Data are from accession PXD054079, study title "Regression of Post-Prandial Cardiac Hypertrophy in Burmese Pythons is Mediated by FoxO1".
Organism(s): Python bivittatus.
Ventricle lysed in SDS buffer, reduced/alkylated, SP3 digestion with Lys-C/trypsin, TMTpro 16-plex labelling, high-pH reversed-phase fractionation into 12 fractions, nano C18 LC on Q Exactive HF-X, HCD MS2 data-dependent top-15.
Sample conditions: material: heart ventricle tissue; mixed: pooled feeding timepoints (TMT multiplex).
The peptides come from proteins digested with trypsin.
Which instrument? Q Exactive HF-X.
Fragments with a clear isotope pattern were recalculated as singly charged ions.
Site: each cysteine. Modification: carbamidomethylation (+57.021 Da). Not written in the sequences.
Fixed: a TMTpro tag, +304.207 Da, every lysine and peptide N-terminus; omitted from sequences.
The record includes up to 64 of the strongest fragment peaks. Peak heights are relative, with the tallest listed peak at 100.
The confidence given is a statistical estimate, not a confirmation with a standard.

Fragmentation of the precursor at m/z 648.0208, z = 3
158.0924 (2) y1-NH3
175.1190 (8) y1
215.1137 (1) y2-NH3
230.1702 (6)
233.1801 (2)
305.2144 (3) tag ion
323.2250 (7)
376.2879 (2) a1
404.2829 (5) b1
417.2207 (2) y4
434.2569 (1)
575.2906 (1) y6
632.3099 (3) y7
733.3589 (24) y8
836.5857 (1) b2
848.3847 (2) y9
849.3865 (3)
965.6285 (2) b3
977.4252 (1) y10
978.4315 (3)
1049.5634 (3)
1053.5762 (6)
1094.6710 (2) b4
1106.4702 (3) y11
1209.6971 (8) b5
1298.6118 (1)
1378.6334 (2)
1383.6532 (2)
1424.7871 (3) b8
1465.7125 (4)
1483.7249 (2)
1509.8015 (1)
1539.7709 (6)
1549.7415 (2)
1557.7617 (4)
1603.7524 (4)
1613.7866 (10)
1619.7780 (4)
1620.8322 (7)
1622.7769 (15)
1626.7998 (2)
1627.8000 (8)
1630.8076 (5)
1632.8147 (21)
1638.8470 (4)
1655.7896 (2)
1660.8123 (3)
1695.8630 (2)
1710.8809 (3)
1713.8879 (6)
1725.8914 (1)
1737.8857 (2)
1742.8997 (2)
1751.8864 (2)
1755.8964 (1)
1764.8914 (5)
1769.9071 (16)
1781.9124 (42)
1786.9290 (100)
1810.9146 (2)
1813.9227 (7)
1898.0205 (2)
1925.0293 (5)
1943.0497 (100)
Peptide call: VKEEDTGGTGQGR (90%)
Elemental formula: C68[13C]14H138N20[15N]4O29
Calculated monoisotopic mass: 1941.0413 Da
Precursor mass error: -0.4 ppm
Share of listed intensity explained: 15%
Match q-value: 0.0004
Source protein: non-specific serine/threonine protein kinase (SPEG, A0A9F5IYB1)
Position in protein: 2541-2553
Organism: Python bivittatus
Precursor neutral mass: 1941.041 Da
Order not fixed by the main ion series: G10-G12